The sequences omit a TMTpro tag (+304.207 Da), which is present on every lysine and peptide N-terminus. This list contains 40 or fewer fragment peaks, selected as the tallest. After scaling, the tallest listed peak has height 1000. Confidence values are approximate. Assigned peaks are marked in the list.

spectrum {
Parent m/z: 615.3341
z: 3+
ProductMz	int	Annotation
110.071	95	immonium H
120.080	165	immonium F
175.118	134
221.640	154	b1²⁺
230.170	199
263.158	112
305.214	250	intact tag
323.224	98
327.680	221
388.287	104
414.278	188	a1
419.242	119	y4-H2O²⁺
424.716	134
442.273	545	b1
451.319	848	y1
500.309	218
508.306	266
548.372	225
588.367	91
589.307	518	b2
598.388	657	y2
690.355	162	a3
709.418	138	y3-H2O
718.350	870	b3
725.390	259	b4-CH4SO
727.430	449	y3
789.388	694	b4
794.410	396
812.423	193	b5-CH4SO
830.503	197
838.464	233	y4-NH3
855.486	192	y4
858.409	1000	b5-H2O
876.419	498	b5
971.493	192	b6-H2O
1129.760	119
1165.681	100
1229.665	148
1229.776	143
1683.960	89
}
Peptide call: HM(+15.99)EASLQEFK
Estimated confidence: high, 99%
Mods: oxidation on M2; Molecular formula: C69[13C]14H132N16[15N]4O24S; Intensity explained: 74%; Cleavages seen: 9 of 9; Organism: Mus musculus

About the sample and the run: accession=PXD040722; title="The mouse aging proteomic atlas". Source organism: Mus musculus. Experimental condition: strain: C57BL/6J; genotype: wild type; mixed in run: ages 6, 15, 24 and 30 months. Peptides were produced with trypsin as the protease. Mass spectrometer used: Orbitrap Fusion Lumos.